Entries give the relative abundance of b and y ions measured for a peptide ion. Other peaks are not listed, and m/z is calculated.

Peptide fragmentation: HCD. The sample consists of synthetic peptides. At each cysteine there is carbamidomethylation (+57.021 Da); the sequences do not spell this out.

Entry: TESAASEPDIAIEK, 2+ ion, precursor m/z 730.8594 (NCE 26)
147.113 97 y1
231.098 664 b2
276.155 127 y2
318.130 246 b3
389.167 131 b4
389.239 83 y3
460.204 155 b5
460.277 150 y4
547.236 61 b6
573.361 81 y5
785.440 999 y7
914.483 305 y8
1001.515 861 y9
1072.552 541 y10
1143.589 198 y11
1230.621 490 y12

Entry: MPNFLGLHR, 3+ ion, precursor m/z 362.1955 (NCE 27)
156.593 68 y2^2+
175.119 238 y1
213.135 39 y3^2+
229.101 28 b2
241.645 77 y4^2+
298.187 36 y5^2+
312.178 305 y2
343.143 66 b3
371.722 70 y6^2+
425.262 124 y3
428.743 89 y7^2+
477.269 366 y8^2+
482.283 999 y4
490.212 78 b4
595.367 454 y5
660.317 10 b6
742.436 423 y6
856.479 353 y7

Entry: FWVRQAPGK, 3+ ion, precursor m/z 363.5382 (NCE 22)
147.113 35 y1
151.097 8 y3^2+
186.616 1 y4^2+
204.134 17 y2
295.166 12 b4^2+
301.187 97 y3
328.696 52 y6^2+
334.155 80 b2
359.195 13 b5^2+
372.224 11 y4
378.230 999 y7^2+
394.714 12 b6^2+
433.223 1 b3
471.269 845 y8^2+
500.283 8 y5
589.325 2 b4
656.384 10 y6
717.383 5 b5
755.452 6 y7
788.420 10 b6

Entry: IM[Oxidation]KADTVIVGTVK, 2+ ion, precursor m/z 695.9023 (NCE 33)
147.113 337 y1
246.181 197 y2
261.127 495 b2
347.229 119 y3
388.205 48 b7^2+
389.222 145 b3
404.250 507 y4
444.747 54 b8^2+
460.259 120 b4
494.281 32 b9^2+
503.319 445 y5
565.843 754 y11^2+
573.315 17 b11^2+
575.286 80 b5
616.403 322 y6
639.360 619 y12^2+
676.333 34 b6
715.471 165 y7
775.402 126 b7
816.519 254 y8
888.486 95 b8
931.546 649 y9
987.554 30 b9
1002.583 999 y10
1130.678 806 y11
1145.623 21 b11

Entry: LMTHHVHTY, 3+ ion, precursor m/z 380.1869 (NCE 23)
182.081 42 y1
245.132 39 b2
283.129 118 y2
310.652 5 b5^2+
328.661 37 y5^2+
346.180 4 b3
397.191 101 y6^2+
420.188 43 y3
428.716 50 b7^2+
447.714 589 y7^2+
479.240 32 b8^2+
483.238 8 b4
513.235 999 y8^2+
519.256 31 y4
620.297 6 b5
656.315 105 y5
719.366 11 b6
793.374 23 y6
894.422 10 y7

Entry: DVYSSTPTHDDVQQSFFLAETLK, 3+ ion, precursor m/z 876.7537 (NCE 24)
147.113 106 y1
215.103 728 b2
260.197 76 y2
361.245 191 y3
378.166 438 b3
465.198 242 b4
484.776 51 y8^2+
490.287 230 y4
552.230 43 b5
552.236 43 b10^2+
561.324 440 y5
592.322 105 y10^2+
609.749 32 b11^2+
653.278 62 b6
656.351 90 y11^2+
659.283 45 b12^2+
674.408 466 y6
723.313 163 b13^2+
787.342 151 b14^2+
821.477 999 y7
830.858 267 b15^2+
889.441 77 y15^2+
904.392 71 b16^2+
939.965 52 y16^2+
968.545 814 y8
977.926 46 b17^2+
988.492 856 y17^2+
1039.016 493 y18^2+
1055.577 873 y9
1082.531 438 y19^2+
1103.464 79 b10
1126.047 957 y20^2+
1183.636 536 y10
1207.579 973 y21^2+
1218.491 160 b11
1311.694 88 y11
1317.559 455 b12
1410.763 59 y12
1445.618 239 b13

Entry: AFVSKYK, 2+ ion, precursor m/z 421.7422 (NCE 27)
147.113 50 y1
219.113 400 b2
310.176 121 y2
312.689 77 y5^2+
318.181 28 b3
386.224 213 y6^2+
405.213 8 b4
438.271 52 y3
525.303 505 y4
533.308 2 b5
624.372 999 y5
696.372 13 b6
771.440 86 y6

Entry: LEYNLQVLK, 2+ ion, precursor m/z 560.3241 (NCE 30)
147.113 147 y1
243.134 571 b2
244.166 6 y4^2+
260.197 179 y2
359.265 145 y3
406.197 29 b3
439.261 41 y7^2+
487.324 117 y4
520.240 54 b4
600.408 150 y5
633.324 23 b5
714.451 249 y6
761.383 18 b6
860.451 47 b7
877.514 999 y7
1006.557 233 y8

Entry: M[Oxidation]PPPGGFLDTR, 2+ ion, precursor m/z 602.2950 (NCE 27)
175.119 8 y1
245.095 75 b2
276.167 366 y2
342.148 37 b3
391.194 4 y3
431.725 71 y8^2+
439.201 3 b4
480.251 999 y9^2+
496.222 5 b5
504.278 7 y4
528.777 116 y10^2+
553.244 3 b6
651.346 5 y5
708.367 12 y6
765.389 33 y7
813.396 3 b8
862.442 187 y8
928.423 65 b9
959.495 391 y9
1056.547 32 y10

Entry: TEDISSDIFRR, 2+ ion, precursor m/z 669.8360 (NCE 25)
175.119 173 y1
231.098 64 b2
346.124 203 b3
353.703 15 y5^2+
440.735 59 y7^2+
459.209 77 b4
478.288 17 y3
497.277 999 y8^2+
546.241 25 b5
554.791 448 y9^2+
591.373 430 y4
619.312 36 y10^2+
706.399 20 y5
748.300 169 b7
793.432 18 y6
880.464 40 y7
1164.553 143 b10

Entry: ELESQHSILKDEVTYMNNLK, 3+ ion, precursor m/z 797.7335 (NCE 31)
147.113 413 y1
243.134 520 b2
260.197 122 y2
374.240 65 y3
488.283 208 y4
619.323 388 y5
677.837 75 y11^2+
705.349 238 b12^2+
734.379 126 y12^2+
782.387 554 y6
811.358 125 b7
834.437 87 y14^2+
883.434 999 y7
902.967 87 y15^2+
924.442 266 b8
982.503 337 y8
1010.512 240 y17^2+
1037.526 357 b9
1066.502 334 b18^2+
1075.033 225 y18^2+
1111.545 104 y9
1226.572 257 y10

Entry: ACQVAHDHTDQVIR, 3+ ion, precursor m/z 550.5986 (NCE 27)
175.119 65 y1
232.075 390 b2
288.203 23 y2
360.134 152 b3
366.206 19 y6^2+
387.271 26 y3
434.735 64 y7^2+
459.202 71 b4
460.196 82 b8^2+
492.249 78 y8^2+
510.719 53 b9^2+
515.330 168 y4
530.239 28 b5
560.778 312 y9^2+
568.233 67 b10^2+
596.297 650 y10^2+
630.357 120 y5
632.262 41 b11^2+
645.831 684 y11^2+
667.298 19 b6
681.796 30 b12^2+
709.860 999 y12^2+
731.405 169 y6
782.325 31 b7
789.876 169 y13^2+
868.464 108 y7
919.384 20 b8
983.490 83 y8
1120.549 21 y9
1191.587 24 y10